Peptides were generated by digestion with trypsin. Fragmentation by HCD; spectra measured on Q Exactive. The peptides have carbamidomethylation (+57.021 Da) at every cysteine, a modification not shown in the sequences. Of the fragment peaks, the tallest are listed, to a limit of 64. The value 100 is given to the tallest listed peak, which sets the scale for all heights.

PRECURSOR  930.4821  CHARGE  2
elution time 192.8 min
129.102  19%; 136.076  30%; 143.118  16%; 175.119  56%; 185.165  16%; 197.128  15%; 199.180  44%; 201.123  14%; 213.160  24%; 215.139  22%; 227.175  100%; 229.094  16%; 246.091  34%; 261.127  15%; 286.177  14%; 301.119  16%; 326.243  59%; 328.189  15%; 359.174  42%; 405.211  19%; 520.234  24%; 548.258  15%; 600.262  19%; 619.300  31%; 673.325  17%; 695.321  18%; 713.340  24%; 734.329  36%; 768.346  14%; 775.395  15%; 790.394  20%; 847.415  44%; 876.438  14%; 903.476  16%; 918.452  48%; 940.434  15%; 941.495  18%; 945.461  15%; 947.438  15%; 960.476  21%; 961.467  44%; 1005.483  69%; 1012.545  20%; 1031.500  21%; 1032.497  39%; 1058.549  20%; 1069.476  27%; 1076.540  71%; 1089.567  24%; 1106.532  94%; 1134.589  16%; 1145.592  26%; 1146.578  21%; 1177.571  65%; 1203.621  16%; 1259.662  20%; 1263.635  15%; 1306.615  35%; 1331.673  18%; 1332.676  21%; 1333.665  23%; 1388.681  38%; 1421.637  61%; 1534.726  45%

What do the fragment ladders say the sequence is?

Precursor (2+) at m/z 930.4821: neutral mass 1858.950 Da.

Reading the y ions from the C-terminus, with water plus a proton (19.018) as the start:
y1 175.119: +156.101 = R
y3 405.211: +230.092 = a gap, perhaps E + T, or M + V
y4 520.234: +115.023 = D
y5 619.300: +99.066 = V
y6 734.329: +115.029 = D
y7 847.415: +113.086 = L/I
y8 918.452: +71.037 = A
y9 1005.483: +87.031 = S
y10 1106.532: +101.049 = T
y11 1177.571: +71.039 = A
y12 1306.615: +129.044 = E
y13 1421.637: +115.022 = D
y14 1534.726: +113.089 = L/I
From the final y ion to the full peptide (MH+): 325.23 = a gap, left open

Here is the b series, read from the N-terminus and starting from a proton (1.007):
b2 227.175: +226.168 = a gap consistent with L/I + L/I
b3 326.243: +99.068 = V

Combined: <gap 226.168>VLDEATSALDVD<gap 230.092>R. These steps give only the mass of each gap. L = Leu or Ile.

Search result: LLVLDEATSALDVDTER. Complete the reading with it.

- LL: calculated 226.168, observed 226.168
- TE: calculated 230.090, observed 230.092
Whole peptide: calculated 1858.952 Da, measured 1858.950.

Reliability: 99%
Assigned peaks:
mz,ion
175.119,y_1
405.211,y_3
520.234,y_4
619.300,y_5
734.329,y_6
847.415,y_7
918.452,y_8
1005.483,y_9
1106.532,y_10
1177.571,y_11
1306.615,y_12
1421.637,y_13
1534.726,y_14
227.175,b_2
326.243,b_3
199.180,a_2
185.165,internal LV-CO
213.160,internal LV
328.189,internal VLD